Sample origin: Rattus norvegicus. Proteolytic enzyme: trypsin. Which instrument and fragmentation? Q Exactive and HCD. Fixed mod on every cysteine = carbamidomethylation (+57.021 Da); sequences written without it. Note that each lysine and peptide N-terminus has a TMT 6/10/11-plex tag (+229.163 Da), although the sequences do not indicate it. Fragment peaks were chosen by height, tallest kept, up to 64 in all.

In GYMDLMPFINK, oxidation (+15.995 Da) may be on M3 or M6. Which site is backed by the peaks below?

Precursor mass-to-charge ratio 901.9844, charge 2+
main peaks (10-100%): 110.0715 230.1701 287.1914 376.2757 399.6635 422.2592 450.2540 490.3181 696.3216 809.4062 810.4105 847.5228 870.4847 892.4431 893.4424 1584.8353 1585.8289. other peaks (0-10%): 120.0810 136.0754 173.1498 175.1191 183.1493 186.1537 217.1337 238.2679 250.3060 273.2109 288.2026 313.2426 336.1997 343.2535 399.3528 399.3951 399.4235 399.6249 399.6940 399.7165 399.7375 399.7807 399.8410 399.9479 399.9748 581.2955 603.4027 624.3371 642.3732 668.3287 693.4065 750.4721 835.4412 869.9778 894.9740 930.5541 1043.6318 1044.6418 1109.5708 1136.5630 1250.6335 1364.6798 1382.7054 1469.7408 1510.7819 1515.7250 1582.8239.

The observation of b3 at 581.2955, b4 at 696.3216 and b5 at 809.4062 is consistent with M6 and inconsistent with M3. M6 is the site: GYMDLM[Oxidation]PFINK.

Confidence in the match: very strong
Ion assignments:
ion	m/z
immonium F	120.0810
immonium Y	136.0754
whole tag	230.1701
b1	287.1914
y1	376.2757
a2	422.2592
b2	450.2540
y2	490.3181
b3	581.2955
y3	603.4027
a4	668.3287
b4	696.3216
y4	750.4721
b5	809.4062
y5	847.5228
p-CH4SO++	869.9778
b6-CH4SO	892.4431
y6-CH4SO	930.5541
b8-CH4SO	1136.5630